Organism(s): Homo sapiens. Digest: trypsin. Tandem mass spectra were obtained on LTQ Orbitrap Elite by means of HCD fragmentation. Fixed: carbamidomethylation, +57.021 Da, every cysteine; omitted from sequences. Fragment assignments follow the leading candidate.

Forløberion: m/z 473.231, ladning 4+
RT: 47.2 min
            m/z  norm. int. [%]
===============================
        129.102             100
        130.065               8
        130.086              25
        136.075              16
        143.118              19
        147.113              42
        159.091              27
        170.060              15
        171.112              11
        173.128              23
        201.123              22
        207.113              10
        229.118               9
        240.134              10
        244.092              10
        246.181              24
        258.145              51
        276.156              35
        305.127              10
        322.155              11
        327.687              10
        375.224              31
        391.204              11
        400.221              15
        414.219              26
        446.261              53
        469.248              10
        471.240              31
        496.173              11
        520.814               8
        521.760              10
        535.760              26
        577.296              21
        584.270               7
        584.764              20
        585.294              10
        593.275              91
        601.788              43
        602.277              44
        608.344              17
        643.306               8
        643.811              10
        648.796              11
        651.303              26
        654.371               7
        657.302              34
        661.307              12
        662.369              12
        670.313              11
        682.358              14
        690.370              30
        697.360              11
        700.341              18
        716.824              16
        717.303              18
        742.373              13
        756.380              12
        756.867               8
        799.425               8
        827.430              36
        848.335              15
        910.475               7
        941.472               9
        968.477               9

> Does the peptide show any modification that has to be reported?
No.

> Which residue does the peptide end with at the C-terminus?
K = lysine.

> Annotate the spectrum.
147.113 -> y1, 276.156 -> y2, 375.224 -> y3, 446.261 -> y4, 391.204 -> b3, 690.370 -> b5, 827.430 -> b6, 414.219 -> b6++, 941.472 -> b7, 471.240 -> b7++, 535.760 -> b8++, 593.275 -> b9++, 657.302 -> b10++, 129.102 -> y1-H2O, 130.086 -> y1-NH3, 258.145 -> y2-H2O, 584.270 -> b9-H2O++, 584.764 -> b9-NH3++, 648.796 -> b10-NH3++, 207.113 -> a2, 143.118 -> internal AV-CO, 171.112 -> internal AV, 201.123 -> internal VE-CO, 229.118 -> internal VE, 244.092 -> internal NE, 159.091 -> imm(W)

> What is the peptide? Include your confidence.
{"SFRWLHNEDQMAVEK": "firm"}

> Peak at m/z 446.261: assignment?
The annotation at m/z 446.261 is y4, which stands for the last 4 residues (AVEK), charge 1+.

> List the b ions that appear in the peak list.
b3, b5, b6, b7, b8, b9 and b10.

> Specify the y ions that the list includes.
y1, y2, y3 and y4.